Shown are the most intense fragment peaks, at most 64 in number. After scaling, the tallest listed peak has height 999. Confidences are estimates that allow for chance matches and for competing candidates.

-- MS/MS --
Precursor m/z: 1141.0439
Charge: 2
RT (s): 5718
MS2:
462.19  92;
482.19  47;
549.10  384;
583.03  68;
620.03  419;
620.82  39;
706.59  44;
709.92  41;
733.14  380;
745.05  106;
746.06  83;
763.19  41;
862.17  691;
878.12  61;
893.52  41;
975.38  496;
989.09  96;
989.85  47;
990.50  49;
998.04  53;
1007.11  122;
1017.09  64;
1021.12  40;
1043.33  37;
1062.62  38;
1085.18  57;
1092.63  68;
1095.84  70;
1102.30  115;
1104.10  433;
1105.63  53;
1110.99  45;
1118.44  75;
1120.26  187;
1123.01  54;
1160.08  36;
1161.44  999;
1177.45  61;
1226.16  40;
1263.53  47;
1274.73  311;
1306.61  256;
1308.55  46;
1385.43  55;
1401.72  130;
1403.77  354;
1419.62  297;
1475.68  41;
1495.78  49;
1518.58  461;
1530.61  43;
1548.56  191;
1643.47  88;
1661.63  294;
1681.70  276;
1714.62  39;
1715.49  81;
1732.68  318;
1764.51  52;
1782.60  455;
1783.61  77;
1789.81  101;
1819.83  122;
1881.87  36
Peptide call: GVENVTYDELGEIELASGETR
Assignment confidence: 0.99
Modifications: none; Calculated mass: 2280.0758 Da; Explained intensity: 85%; Cleavages seen: 14 of 20; Neutral mass: 2280.073 Da; Residues the ladder does not order: G1-N4, G18-R21
Peak identities:
y(4)	462.19
b(5)-NH3	482.19
y(5)	549.10
b(6)-NH3	583.03
y(6)	620.03
y(7)	733.14
b(7)-H2O	745.05
b(7)	763.19
y(8)	862.17
b(8)	878.12
y(9)	975.38
b(9)-H2O	989.09
b(9)	1007.11
b(10)-H2O	1102.30
y(10)	1104.10
b(10)	1120.26
y(11)	1161.44
b(11)	1177.45
y(12)	1274.73
b(12)	1306.61
y(13)-H2O	1385.43
y(13)	1403.77
b(13)	1419.62
y(14)	1518.58
b(14)-H2O	1530.61
b(14)	1548.56
b(15)-H2O	1643.47
b(15)	1661.63
y(15)	1681.70
b(16)-H2O	1714.62
b(16)-NH3	1715.49
b(16)	1732.68
y(16)	1782.60
y(16)+i	1783.61
b(17)	1819.83
y(17)	1881.87

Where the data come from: Peptides were produced with trypsin as the protease. Mass spectrometer Orbitrap Fusion Lumos, fragmentation CID. MS2 resolution: low (0.5 m/z tolerance).